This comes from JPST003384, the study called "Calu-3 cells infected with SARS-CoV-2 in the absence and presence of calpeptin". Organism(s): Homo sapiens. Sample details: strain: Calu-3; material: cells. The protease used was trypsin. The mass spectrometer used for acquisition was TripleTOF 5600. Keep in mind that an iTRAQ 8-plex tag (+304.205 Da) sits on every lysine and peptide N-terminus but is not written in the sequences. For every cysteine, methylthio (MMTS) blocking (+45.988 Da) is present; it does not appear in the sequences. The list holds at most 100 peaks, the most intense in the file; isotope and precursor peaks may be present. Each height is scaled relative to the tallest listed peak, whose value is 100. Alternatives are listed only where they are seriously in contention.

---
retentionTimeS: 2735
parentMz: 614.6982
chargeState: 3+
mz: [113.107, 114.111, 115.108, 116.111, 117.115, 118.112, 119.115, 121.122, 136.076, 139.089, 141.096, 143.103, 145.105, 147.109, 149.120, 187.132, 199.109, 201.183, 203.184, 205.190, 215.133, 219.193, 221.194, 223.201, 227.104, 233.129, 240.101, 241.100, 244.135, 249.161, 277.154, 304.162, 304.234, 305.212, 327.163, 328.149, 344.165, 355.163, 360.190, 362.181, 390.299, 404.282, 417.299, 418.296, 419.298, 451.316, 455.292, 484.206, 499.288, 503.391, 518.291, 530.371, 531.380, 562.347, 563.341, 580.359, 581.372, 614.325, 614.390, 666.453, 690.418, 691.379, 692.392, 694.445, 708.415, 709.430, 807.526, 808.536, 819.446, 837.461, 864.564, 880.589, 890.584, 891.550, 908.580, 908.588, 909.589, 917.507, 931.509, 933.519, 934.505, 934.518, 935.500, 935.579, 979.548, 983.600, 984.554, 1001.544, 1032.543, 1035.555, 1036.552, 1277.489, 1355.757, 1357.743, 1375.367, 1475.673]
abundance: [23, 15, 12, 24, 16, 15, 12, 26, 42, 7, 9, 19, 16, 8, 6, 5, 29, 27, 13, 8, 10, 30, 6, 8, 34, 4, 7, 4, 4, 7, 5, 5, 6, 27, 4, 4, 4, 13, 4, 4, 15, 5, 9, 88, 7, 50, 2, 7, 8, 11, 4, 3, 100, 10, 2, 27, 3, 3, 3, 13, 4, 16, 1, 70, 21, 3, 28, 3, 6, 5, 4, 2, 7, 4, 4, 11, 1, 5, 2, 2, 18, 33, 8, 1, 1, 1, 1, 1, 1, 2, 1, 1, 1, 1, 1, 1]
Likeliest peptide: ILYLTPEQEK
Certainty: very strong
Lower-ranked matches: nothing close
Elemental formula: C71[13C]14H140N18[15N]2O24; Theoretical neutral mass: 1841.0760 Da; Explained intensity: 71%; Bonds covered: 9 of 9; Species: Homo sapiens; Order not fixed by the main ion series: none
Assignments: 451.316: y1, 580.359: y2, 708.415: y3, 837.461: y4, 934.518: y5, 1035.555: y6, 518.291: y6²⁺, 418.296: b1, 531.380: b2, 694.445: b3, 807.526: b4, 908.580: b5, 562.347: y2-H2O, 563.341: y2-NH3, 690.418: y3-H2O, 691.379: y3-NH3, 819.446: y4-H2O, 390.299: a1, 503.391: a2, 666.453: a3, 199.109: internal-TP, 227.104: internal-PE, 249.161: internal-LY-CO, 277.154: internal-LY, 328.149: internal-TPE, 355.163: internal-PEQ, 484.206: internal-PEQE, 136.076: immonium Y, 305.212: cleaved tag, 113.107: tag reporter, 114.111: tag reporter, 115.108: tag reporter, 116.111: tag reporter, 117.115: tag reporter, 118.112: tag reporter, 119.115: tag reporter, 121.122: tag reporter, 419.298: b1 isotope, 808.536: b4 isotope, 909.589: b5 isotope, 1036.552: y6 isotope